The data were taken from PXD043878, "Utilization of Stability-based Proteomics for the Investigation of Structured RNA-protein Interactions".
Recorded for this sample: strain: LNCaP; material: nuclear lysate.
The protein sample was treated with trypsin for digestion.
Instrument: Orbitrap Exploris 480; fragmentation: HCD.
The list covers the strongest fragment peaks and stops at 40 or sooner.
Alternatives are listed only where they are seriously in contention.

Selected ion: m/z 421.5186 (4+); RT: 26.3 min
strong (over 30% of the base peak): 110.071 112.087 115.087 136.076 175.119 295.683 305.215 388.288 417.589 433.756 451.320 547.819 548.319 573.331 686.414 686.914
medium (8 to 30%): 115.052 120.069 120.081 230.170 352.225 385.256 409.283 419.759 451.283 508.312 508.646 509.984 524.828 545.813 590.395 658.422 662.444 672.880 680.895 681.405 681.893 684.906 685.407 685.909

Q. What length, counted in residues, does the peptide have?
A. It has 8 residues.

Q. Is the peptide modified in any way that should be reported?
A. Yes. Mods: a TMTpro tag on the N-terminus and a TMTpro tag on K8.

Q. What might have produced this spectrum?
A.
  [TMTpro]-ERLYPLRK[TMTpro]: firm

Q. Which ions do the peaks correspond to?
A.
mz,ion
112.087,R-NH3 immonium
136.076,Y immonium
295.683,b2++
305.215,intact tag
352.225,b3++
409.283,y4++
433.756,b4++
451.320,y1+
573.331,b2-NH3+
590.395,y2-NH3+
686.414,b3-NH3+

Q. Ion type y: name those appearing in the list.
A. y1 and y4.

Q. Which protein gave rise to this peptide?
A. Large ribosomal subunit protein uL29 (RPL35, P42766), residues 111 to 118.

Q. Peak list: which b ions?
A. b2, b3 and b4.

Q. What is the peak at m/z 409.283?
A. Peak at m/z 409.283, assigned y4++: the last 4 residues (PLRK), charge 2+.